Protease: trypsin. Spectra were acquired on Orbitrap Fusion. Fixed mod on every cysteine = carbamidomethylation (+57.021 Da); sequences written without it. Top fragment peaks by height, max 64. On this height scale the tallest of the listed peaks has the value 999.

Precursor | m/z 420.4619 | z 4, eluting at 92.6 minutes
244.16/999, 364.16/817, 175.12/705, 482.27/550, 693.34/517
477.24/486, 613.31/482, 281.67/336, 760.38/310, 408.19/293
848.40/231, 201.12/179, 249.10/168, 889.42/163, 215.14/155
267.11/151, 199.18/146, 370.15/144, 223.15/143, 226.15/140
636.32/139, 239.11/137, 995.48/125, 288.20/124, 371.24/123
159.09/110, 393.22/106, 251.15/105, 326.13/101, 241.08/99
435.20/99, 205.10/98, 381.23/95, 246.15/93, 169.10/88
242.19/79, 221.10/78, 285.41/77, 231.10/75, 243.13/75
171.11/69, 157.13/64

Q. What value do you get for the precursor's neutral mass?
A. Mass (neutral) 1677.818 Da, computed as (m/z − 1.00728) × 4.

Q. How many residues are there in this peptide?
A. 14 residues long.

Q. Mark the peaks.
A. 169.10 = b2+ | 226.15 = y2-H2O+ | 244.16 = y2+ | 364.16 = PEH internal | 370.15 = MTH internal | 381.23 = y3+ | 435.20 = b4+ | 477.24 = PEHI internal | 482.27 = y4+ | 613.31 = y5+ | 760.38 = y6+ | 889.42 = y7+

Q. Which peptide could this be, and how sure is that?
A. APEHIIEEFMTHPK
Assignment confidence: 99%